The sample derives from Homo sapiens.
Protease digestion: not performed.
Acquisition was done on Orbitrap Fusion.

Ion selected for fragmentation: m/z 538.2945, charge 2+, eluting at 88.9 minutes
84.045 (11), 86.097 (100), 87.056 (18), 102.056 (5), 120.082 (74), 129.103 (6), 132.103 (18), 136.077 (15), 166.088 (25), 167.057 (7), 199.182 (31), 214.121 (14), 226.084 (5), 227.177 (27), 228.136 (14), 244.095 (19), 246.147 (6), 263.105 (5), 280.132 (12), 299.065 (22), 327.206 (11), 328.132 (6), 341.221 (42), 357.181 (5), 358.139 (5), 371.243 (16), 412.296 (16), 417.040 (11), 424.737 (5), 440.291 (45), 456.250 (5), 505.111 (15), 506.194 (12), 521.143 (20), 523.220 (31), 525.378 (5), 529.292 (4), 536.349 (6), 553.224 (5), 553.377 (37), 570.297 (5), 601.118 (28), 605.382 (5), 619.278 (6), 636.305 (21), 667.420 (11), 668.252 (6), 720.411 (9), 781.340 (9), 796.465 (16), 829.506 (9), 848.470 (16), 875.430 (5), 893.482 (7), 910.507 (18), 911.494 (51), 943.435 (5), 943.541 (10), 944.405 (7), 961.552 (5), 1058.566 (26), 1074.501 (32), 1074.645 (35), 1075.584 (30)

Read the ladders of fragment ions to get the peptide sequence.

In neutral form, the 2+ precursor at m/z 538.2945 has a mass of 1074.574 Da.

y series (read from the C-terminus; start 19.018, water plus a proton):
y1 166.088: +147.070 = F
y2 280.132: +114.044 = N
y4 523.220: +243.088 = a gap that could be D + Q, or E + N, or G + W
y5 636.305: +113.085 = L/I
Taking the last y ion from MH+ leaves 439.28 = an unresolved gap

The b series is read from the N-terminus and starts from a proton (1.007):
b2 227.177: +226.170 = tentatively L/I + L/I
b3 341.221: +114.044 = N
b4 440.291: +99.070 = V
b5 553.377: +113.086 = L/I
b6 667.420: +114.043 = N
b7 796.465: +129.045 = E
b8 910.507: +114.042 = N
Final b -> MH+ less water: 147.06 = F

Together the steps give <226.170>NVLNENF, with each open stretch written as its mass. Each L may be isoleucine.

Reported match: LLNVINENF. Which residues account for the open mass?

Gap 226.170 -> LL (226.168)
Peptide mass: 1074.571 Da (calculated).

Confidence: 99%
Labelled peaks:
84.05 → imm(E-H2O)
86.10 → imm(L/I)
87.06 → imm(N)
102.06 → imm(E)
120.08 → imm(F)
166.09 → y1+
199.18 → a2+
214.12 → NV internal
226.08 → NE-H2O internal
227.18 → b2+
228.14 → LN internal
244.10 → NE internal
263.11 → y2-NH3+
280.13 → y2+
327.21 → LNV internal
341.22 → b3+
357.18 → INE internal
358.14 → NEN internal
412.30 → a4+
440.29 → b4+
456.25 → VINE internal
506.19 → y4-NH3+
523.22 → y4+
525.38 → a5+
529.29 → parent-H2O++
536.35 → b5-NH3+
553.38 → b5+
619.28 → y5-NH3+
636.31 → y5+
667.42 → b6+
796.47 → b7+
893.48 → b8-NH3+
910.51 → b8+
1075.58 → parent+